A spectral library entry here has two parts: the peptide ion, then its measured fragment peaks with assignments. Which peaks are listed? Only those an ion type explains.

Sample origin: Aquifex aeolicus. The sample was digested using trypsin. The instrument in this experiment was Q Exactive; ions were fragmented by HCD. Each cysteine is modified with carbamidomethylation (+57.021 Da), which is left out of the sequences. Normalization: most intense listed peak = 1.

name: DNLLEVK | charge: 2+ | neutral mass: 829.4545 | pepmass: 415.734
202.0821	0.22 a2
212.0664	0.25 b2-H2O
213.0504	0.30 b2-NH3
228.1716	0.12 y2-H2O
230.0769	1.00 b2
246.1810	0.96 y2
315.1646	0.07 a3
326.1334	0.08 b3-NH3
342.2013	0.07 internal-LEV
343.1610	0.15 b3
356.2167	0.21 internal-LLE
357.2134	0.84 y3-H2O
375.2243	0.57 y3
439.2181	0.07 b4-NH3
488.3081	0.85 y4
601.3927	0.65 y5
698.4084	0.14 y6-NH3
$$$$
Reliability: 0.95

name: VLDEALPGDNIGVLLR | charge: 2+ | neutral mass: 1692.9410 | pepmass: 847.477
175.1190	0.03 y1
185.1285	0.01 internal-AL
185.1644	0.04 a2
201.0863	0.02 internal-EA
213.1594	0.04 b2
229.1178	0.03 internal-LD
245.0762	0.04 internal-DE
314.1704	0.02 internal-EAL
316.1133	0.15 internal-DEA
328.1861	0.05 b3
358.1613	0.02 internal-LDE
401.2866	0.02 y3
429.1962	0.15 internal-LDEA
457.2339	0.02 b4
497.2313	0.01 internal-PGDNI
500.2728	0.03 a5
510.2542	0.02 b5-H2O
527.3055	0.05 y10²⁺
528.2646	0.12 b5
557.3766	0.02 y5
583.8469	0.01 y11²⁺
613.3563	0.02 a6
641.3484	0.03 b6
670.4573	0.01 y6
784.5052	0.06 y7
899.5349	0.01 y8
956.5522	0.04 y9
1035.6042	0.01 y10-H2O
1036.5813	0.02 y10-NH3
1053.6031	1.00 y10
1166.6887	0.10 y11
1237.7271	0.05 y12
1366.7800	0.01 y13
1481.7902	0.04 y14
$$$$
Reliability: 0.99

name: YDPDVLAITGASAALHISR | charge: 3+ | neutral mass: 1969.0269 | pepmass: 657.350
175.1192	0.13 y1
230.1132	0.10 internal-TGA
251.1026	0.33 a2
262.1511	0.15 y2
279.0973	0.25 b2
284.1967	0.11 internal-VLA
298.2122	0.08 internal-LAI
312.1551	0.81 internal-PDV
328.1144	0.14 internal-DPD
348.7065	0.15 y6²⁺
375.2384	0.19 y3
425.2386	0.22 internal-PDVL
427.1811	0.09 internal-DPDV
427.7466	0.13 y8²⁺
463.2678	0.10 y9²⁺
491.7754	0.27 y10²⁺
496.2762	0.41 internal-PDVLA
512.2944	0.40 y4
542.2985	0.54 y11²⁺
564.6525	0.10 y17³⁺
590.2486	0.11 b5
598.8413	0.22 y12²⁺
599.3466	0.27 y12²⁺ iso1
609.3590	0.12 internal-PDVLAI
625.3766	0.29 y5
634.3594	0.33 y13²⁺
690.9027	0.21 y14²⁺
696.4110	0.60 y6
767.4540	0.33 y7
854.4832	0.54 y8
925.5284	0.22 y9
982.5418	0.78 y10
1083.5894	1.00 y11
1196.6755	0.24 y12
1267.7062	0.23 y13
$$$$
Reliability: 0.99